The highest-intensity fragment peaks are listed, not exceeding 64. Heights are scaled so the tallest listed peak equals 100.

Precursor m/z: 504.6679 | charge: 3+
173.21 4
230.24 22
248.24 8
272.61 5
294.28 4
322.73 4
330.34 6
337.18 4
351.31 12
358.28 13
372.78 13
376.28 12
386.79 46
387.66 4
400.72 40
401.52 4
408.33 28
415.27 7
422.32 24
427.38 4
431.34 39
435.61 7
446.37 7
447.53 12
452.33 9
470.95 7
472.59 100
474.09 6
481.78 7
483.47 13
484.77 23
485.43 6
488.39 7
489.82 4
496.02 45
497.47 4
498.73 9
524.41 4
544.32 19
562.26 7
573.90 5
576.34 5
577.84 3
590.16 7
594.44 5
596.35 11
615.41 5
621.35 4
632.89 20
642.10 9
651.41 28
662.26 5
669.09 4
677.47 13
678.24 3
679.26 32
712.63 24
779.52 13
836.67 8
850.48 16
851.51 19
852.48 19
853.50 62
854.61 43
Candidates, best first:
  [TMT6plex]-NK[TMT6plex]VPAPAK[TMT6plex] 90%
PTMs: a TMT 6/10/11-plex tag on the N-terminus, a TMT 6/10/11-plex tag on K2 and a TMT 6/10/11-plex tag on K8; Molecular formula: C61[13C]12H125N14[15N]3O16; Cleavages seen: 6 of 7; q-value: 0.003; Organism: Paratrimastix pyriformis; Observed mass: 1510.982 Da; Order not fixed by the main ion series: N1-K2
Explained peaks:
m/z 400.72: b3++
m/z 712.63: y5
m/z 484.77: b5++
m/z 544.32: y3
m/z 358.28: y1-H2O
m/z 376.28: y1
m/z 447.53: y2
m/z 351.31: b2++
m/z 498.73: p-H2O+++
m/z 615.41: y4

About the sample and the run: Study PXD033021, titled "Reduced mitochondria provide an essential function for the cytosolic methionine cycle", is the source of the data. Sample source (organism): Paratrimastix pyriformis. Experimental condition: material: cells; tmt channels: differential centrifugation subcellular fractions (LOPIT). Enzyme: trypsin. The instrument in this experiment was Orbitrap Fusion; ions were fragmented by CID. The fragment scans are low resolution (about ±0.5 m/z).